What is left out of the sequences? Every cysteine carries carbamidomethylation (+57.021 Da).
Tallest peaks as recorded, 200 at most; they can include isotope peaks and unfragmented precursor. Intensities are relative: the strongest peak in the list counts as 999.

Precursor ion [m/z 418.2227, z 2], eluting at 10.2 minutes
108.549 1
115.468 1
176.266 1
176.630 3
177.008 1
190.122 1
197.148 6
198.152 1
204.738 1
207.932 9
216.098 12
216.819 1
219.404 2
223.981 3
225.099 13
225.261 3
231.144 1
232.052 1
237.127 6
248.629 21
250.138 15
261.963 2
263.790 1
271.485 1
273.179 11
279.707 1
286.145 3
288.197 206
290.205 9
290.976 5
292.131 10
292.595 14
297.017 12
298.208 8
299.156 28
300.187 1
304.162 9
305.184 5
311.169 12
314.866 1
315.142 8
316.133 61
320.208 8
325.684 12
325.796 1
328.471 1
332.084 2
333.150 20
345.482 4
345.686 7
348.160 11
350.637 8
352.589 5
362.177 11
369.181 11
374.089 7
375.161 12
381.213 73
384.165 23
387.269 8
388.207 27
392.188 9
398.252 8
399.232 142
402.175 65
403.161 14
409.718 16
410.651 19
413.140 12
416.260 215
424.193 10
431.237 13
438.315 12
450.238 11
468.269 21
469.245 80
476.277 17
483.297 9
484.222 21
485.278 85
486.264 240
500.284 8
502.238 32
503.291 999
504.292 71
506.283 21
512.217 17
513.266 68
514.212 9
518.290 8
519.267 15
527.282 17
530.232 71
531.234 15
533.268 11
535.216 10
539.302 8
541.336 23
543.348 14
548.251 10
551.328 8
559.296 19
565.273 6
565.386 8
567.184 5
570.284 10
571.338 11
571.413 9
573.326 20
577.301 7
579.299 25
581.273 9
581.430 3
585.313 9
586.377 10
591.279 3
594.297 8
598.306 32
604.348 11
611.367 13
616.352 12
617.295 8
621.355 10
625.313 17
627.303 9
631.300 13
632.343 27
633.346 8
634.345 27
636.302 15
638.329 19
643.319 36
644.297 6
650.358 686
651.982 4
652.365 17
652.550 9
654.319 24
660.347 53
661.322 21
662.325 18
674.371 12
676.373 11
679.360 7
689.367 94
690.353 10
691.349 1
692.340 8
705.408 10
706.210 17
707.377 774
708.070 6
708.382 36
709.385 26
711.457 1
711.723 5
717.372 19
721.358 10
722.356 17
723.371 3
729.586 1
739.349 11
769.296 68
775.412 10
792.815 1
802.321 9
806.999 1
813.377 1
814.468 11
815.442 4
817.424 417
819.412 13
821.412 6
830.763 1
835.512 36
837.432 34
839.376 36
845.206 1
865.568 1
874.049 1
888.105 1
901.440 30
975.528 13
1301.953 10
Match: QGFSQLR (prob. 99%)
Bonds covered: 6 of 6; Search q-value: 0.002
Annotation: 288.197 y2; 416.260 y3; 503.291 y4; 650.358 y5; 325.684 y5^2; 707.377 y6; 333.150 b3; 548.251 b5; 661.322 b6; 399.232 y3-NH3; 485.278 y4-H2O; 486.264 y4-NH3; 632.343 y5-H2O; 689.367 y6-H2O; 690.353 y6-NH3; 345.686 y6-NH3^2; 315.142 b3-H2O; 316.133 b3-NH3; 402.175 b4-H2O; 403.161 b4-NH3; 530.232 b5-H2O; 643.319 b6-H2O; 644.297 b6-NH3; 216.098 internal SQ; 504.292 y4 isotope; 531.234 b5-H2O isotope; 633.346 y5-H2O isotope; 662.325 b6 isotope; 708.382 y6 isotope; 709.385 y6 2nd isotope

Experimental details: Proteolysis was carried out with trypsin. The measurements were made on timsTOF Pro.